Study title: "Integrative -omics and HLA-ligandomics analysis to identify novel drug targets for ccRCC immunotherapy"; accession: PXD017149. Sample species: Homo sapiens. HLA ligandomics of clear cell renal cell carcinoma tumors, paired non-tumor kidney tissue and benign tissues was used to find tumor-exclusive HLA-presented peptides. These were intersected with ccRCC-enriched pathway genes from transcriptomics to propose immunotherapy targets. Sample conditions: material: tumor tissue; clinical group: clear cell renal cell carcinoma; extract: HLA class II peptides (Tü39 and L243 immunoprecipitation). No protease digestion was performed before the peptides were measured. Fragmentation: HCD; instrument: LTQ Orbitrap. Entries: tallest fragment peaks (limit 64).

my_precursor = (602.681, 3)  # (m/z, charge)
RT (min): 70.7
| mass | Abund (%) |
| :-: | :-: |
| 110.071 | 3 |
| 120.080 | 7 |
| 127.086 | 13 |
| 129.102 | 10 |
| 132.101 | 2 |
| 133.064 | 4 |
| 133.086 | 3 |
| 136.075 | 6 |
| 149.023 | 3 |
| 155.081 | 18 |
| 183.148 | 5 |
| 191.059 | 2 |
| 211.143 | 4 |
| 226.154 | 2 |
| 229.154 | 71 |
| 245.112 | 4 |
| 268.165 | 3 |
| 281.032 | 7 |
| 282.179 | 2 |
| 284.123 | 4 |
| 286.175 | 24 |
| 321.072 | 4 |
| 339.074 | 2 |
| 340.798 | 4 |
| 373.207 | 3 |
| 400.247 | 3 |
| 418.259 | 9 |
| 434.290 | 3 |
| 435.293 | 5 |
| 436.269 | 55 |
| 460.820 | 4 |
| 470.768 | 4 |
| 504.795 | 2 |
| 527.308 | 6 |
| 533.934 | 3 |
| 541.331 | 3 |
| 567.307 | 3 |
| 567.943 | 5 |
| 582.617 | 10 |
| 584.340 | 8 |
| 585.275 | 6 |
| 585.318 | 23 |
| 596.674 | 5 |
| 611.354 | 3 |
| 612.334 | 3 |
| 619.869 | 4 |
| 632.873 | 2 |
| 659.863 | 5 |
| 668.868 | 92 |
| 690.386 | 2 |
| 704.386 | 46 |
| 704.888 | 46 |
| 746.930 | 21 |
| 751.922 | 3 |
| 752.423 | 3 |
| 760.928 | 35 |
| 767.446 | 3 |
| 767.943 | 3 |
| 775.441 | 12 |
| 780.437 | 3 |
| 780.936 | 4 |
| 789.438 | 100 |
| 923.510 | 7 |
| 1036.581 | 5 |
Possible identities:
- LSRNRLAELPADALGPL (confidence 99%)
PTMs: none
Molecular formula: C79H136N24O24
Monoisotopic mass: 1805.0159 Da
Share of listed intensity explained: 69%
Cleavages seen: 8 of 16
Protein: Insulin-like growth factor-binding protein complex acid labile subunit (IGFALS, P35858)
Protein positions: 465-481
Organism: Homo sapiens
Order not fixed by the main ion series: L1-E8, P10-A11
Assigned peaks: internal GP-CO 127.086, y1 132.101, internal GP 155.081, y2-H2O 211.143, y2 229.154, y3-H2O 268.165, internal LPA 282.179, internal PAD 284.123, y3 286.175, b8²⁺ 470.768, b9²⁺ 527.308, y6-H2O 567.307, y6 585.318, prec-H2O³⁺ 596.674, b11²⁺ 611.354, b12-H2O²⁺ 659.863, b12²⁺ 668.868, b13²⁺ 704.386, b13²⁺ isotope 704.888, b14-H2O²⁺ 751.922, b14-H2O²⁺ isotope 752.423, b14²⁺ 760.928, b15-H2O²⁺ 780.437, b15-H2O²⁺ isotope 780.936, b15²⁺ 789.438, b8-NH3 923.510, b9-NH3 1036.581